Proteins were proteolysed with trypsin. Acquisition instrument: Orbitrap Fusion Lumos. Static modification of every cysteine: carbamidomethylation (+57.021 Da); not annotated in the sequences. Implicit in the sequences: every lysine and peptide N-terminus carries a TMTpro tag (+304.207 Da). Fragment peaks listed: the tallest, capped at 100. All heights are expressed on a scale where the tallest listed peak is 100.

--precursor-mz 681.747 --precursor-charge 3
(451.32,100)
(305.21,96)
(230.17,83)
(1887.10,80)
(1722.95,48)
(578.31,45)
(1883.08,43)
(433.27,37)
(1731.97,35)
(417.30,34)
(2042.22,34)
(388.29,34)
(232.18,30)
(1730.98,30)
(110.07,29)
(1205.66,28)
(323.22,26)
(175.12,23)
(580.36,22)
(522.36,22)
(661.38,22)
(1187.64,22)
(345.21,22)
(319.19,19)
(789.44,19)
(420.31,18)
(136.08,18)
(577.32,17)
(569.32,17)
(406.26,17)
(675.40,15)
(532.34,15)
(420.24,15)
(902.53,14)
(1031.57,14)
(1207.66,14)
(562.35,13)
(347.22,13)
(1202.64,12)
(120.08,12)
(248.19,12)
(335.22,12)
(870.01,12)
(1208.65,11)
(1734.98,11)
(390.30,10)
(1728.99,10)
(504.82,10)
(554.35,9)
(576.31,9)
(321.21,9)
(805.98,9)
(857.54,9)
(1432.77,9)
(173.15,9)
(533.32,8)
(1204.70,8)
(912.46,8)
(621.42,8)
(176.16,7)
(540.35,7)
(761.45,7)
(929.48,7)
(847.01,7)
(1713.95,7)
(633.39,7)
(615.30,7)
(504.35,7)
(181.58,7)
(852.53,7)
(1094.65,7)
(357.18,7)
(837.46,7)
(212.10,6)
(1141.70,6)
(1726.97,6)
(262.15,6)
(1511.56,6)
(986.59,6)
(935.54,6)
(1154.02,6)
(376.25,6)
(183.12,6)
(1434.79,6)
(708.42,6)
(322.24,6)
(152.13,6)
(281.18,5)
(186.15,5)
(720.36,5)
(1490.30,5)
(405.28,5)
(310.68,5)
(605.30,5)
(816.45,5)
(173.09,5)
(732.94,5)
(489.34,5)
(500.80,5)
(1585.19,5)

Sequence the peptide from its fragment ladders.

The precursor sits at m/z 681.747 with charge 3+, so the neutral mass is 2042.219 Da.

y series, read from the C-terminus, starting from water plus a proton (19.018):
y1 451.32: +432.30 = K(+304.21)
y2 580.36: +129.04 = E
y4 1141.70: +561.34 = a gap that fits E + K(+304.21) (order open)
Delta (MH+ - last y): 901.53 = a gap, not read here

For the b series, read from the N-terminus and start from a proton (1.007):
b1 433.27: +432.26 = Q with the terminal +304.21
b2 532.34: +99.07 = V
b3 661.38: +129.04 = E
b4 789.44: +128.06 = Q
b5 902.53: +113.09 = L/I
b6 1031.57: +129.04 = E
From the final b ion to the whole peptide (MH+ minus water): 993.65 = a gap, not read here

The complement of y 580.36 lies 432.30 from b 1031.57: K(+304.21)

So the match is QVEQLEKEK, and its mass works out to 2042.219 Da. Note that the steps do not separate L from I.

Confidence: almost certain, 99%
Marked peaks: 305.21 [tag ion], 405.28 [a1], 433.27 [b1], 451.32 [y1], 504.35 [a2], 532.34 [b2], 562.35 [y2-H2O], 580.36 [y2], 633.39 [a3], 661.38 [b3], 761.45 [a4], 789.44 [b4], 805.98 [y8++], 902.53 [b5], 1031.57 [b6], 1141.70 [y4]